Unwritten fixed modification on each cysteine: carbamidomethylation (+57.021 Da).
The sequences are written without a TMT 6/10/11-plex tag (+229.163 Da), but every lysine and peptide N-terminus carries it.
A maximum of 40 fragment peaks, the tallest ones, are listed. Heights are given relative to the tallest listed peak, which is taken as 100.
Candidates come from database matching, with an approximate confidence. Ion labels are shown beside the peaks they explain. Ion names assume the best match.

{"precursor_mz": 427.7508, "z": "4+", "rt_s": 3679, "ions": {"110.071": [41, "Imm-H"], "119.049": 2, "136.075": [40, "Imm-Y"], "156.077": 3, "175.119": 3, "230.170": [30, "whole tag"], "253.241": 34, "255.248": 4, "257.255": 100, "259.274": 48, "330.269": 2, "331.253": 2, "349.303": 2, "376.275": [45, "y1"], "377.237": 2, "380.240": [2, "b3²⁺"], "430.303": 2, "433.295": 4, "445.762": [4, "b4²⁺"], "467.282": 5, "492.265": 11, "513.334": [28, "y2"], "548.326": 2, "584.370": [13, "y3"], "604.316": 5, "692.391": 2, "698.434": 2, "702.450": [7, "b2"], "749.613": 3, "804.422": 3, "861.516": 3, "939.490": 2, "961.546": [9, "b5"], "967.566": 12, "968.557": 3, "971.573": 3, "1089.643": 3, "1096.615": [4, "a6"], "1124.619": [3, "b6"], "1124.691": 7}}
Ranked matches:
#1 KN(deam)GMAYAHK	99%
Mods: deamidation on N2
Calculated mass: 1706.9746 Da
Organism: Mytilus galloprovincialis

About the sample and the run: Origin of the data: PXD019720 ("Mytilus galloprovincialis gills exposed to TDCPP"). Sample organism: Mytilus galloprovincialis. Enzymatic digestion was performed using trypsin. Acquisition instrument: LTQ Orbitrap Elite.